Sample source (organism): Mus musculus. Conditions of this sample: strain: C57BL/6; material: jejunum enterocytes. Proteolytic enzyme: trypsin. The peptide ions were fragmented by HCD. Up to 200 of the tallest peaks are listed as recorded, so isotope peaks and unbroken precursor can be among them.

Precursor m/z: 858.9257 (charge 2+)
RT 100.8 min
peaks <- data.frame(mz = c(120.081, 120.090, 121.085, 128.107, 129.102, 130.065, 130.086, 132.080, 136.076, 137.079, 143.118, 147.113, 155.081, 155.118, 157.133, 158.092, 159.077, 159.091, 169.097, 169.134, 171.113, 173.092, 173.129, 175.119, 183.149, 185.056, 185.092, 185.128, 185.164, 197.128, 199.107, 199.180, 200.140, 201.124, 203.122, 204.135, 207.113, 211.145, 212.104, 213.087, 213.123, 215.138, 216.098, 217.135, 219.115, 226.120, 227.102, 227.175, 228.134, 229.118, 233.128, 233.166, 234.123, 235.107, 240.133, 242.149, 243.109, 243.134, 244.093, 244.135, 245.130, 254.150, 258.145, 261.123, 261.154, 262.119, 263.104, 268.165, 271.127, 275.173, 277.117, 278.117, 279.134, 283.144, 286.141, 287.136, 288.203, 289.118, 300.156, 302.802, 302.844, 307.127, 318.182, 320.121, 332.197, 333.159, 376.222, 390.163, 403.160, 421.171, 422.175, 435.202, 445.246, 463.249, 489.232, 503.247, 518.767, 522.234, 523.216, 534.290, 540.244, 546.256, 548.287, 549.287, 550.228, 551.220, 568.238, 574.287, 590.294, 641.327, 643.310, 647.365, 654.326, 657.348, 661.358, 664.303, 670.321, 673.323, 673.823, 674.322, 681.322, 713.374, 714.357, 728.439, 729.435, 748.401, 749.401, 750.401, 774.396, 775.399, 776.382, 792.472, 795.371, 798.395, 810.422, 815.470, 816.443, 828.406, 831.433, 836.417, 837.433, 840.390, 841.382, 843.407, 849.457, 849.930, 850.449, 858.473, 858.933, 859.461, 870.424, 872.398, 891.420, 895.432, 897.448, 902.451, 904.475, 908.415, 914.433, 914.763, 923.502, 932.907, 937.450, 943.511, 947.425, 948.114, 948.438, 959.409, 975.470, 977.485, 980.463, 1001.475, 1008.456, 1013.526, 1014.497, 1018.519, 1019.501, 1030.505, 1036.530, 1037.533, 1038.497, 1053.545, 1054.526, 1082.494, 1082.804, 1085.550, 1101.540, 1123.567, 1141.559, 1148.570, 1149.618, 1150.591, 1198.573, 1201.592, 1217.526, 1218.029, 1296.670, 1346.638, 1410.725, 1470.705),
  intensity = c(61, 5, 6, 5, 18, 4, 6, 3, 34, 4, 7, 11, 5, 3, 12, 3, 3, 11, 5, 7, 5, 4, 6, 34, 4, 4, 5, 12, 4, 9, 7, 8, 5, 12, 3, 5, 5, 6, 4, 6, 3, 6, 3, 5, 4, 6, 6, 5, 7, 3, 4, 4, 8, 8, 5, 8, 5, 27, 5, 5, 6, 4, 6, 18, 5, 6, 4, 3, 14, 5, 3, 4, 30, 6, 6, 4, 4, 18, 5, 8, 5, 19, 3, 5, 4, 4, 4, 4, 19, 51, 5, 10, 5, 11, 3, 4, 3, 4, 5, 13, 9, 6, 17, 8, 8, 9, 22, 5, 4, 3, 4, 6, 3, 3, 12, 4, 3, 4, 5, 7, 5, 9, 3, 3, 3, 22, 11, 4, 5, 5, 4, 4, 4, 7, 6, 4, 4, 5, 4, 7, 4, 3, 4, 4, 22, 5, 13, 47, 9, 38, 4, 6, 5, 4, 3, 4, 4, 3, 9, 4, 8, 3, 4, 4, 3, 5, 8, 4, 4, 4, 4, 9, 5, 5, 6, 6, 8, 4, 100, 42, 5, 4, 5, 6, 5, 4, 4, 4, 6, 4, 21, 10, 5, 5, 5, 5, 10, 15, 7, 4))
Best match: (ac)-TYNFLPEYLASTQK, probability 70%; or none of these, probability 30%
Fragment annotation: 147.11 = y1 | 275.17 = y2 | 376.22 = y3 | 463.25 = y4 | 534.29 = y5 | 647.37 = y6 | 810.42 = y7 | 1036.53 = y9 | 518.77 = y9^2 | 1149.62 = y10 | 1296.67 = y11 | 1410.73 = y12 | 307.13 = b2 | 421.17 = b3 | 568.24 = b4 | 681.32 = b5 | 129.10 = y1-H2O | 130.09 = y1-NH3 | 258.15 = y2-NH3 | 445.25 = y4-H2O | 1018.52 = y9-H2O | 1019.50 = y9-NH3 | 289.12 = b2-H2O | 403.16 = b3-H2O | 550.23 = b4-H2O | 551.22 = b4-NH3 | 664.30 = b5-NH3 | 279.13 = a2 | 540.24 = a4 | 849.93 = p-H2O^2 | 157.13 = int LA-CO | 159.08 = int AS | 183.15 = int LP-CO | 185.13 = int LA | 199.11 = int PE-CO | 211.15 = int LP | 227.10 = int PE | 234.12 = int NF-CO | 262.12 = int NF | 390.16 = int PEY | 503.25 = int LPEY | 574.29 = int PEYLA | 120.08 = imm. F | 136.08 = imm. Y | 121.09 = imm. F M+1 | 137.08 = imm. Y M+1 | 422.18 = b3 M+1 | 1037.53 = y9 M+1